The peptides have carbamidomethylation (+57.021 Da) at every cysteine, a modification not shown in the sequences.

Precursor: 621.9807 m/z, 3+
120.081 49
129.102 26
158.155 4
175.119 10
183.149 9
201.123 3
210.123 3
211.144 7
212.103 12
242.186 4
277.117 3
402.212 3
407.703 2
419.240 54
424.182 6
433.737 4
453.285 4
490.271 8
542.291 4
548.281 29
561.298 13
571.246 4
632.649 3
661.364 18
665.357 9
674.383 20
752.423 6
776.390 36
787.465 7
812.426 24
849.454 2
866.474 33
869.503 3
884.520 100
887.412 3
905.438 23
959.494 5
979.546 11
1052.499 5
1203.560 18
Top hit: KIPNPDFFEDLEPFR
Assignment confidence: 0.99
Lower-ranked matches: none close
Molecular formula: C88H126N20O25
Precursor error: -0.0 ppm
Intensity explained: 58%
Backbone bonds with an ion: 10 of 14
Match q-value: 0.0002
Protein match: Calnexin (CANX, P27824)
Stretches of unproven order: K1-I2, P3-N4, P5-D6, P13-F14
Fragment ions: 120.081 imm(F), 175.119 y(1), 183.149 internal IP-CO, 210.123 y(3)²⁺, 211.144 internal IP, 212.103 internal PN, 242.186 b(2), 277.117 internal FE, 402.212 y(3)-NH3, 419.240 y(3), 424.182 internal FFE, 453.285 b(4), 548.281 y(4), 571.246 internal PNPDF, 661.364 y(5), 665.357 b(6), 776.390 y(6), 812.426 b(7), 887.412 y(7)-H2O, 905.438 y(7), 959.494 b(8), 1052.499 y(8), 1203.560 b(10)

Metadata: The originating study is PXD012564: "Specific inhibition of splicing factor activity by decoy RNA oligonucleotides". Organism of origin: Homo sapiens. Recorded for this sample: strain: HEK293; material: nuclear extract; extract: biotinylated RNA oligonucleotide pull-down. The proteins underwent trypsin digestion. Measured on Q Exactive. These are deconvoluted peaks, so an ion of higher charge, the precursor included, can appear at its 1+ m/z.